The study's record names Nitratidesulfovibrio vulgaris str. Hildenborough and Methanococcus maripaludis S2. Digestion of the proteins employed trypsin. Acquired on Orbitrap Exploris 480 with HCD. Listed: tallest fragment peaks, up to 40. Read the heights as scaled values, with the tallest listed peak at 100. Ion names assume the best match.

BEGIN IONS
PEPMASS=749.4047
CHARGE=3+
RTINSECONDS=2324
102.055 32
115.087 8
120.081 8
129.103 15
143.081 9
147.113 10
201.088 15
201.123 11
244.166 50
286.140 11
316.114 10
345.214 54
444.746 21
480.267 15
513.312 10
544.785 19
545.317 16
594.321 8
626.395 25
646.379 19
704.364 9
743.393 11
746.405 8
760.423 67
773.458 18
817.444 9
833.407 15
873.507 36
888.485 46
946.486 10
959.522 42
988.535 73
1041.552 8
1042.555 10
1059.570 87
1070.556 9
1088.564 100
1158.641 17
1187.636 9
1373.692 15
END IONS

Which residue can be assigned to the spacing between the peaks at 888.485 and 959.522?
The gap comes to 71.037. The residue that fits is alanine (A), residue mass 71.037.

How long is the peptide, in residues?
The peptide has 21 residues.

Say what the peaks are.
147.113 y1 | 244.166 y2 | 345.214 y3 | 646.379 y6 | 760.423 y7 | 873.507 y8 | 988.535 y9 | 1059.570 y10 | 1158.641 y11 | 143.081 b2 | 626.395 b6 | 773.458 b7 | 888.485 b8 | 444.746 b8(2+) | 959.522 b9 | 480.267 b9(2+) | 1088.564 b10 | 544.785 b10(2+) | 1187.636 b11 | 594.321 b11(2+) | 1373.692 b13 | 129.103 y1-H2O | 1041.552 y10-H2O | 1070.556 b10-H2O | 115.087 a2 | 201.088 int. AE | 201.123 int. SI | 286.140 int. VAD | 316.114 int. DAE | 102.055 imm E | 120.081 imm F | 1042.555 y10-H2O+i

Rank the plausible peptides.
AAIKELFDAEVADINTSITPK
Confidence: 0.99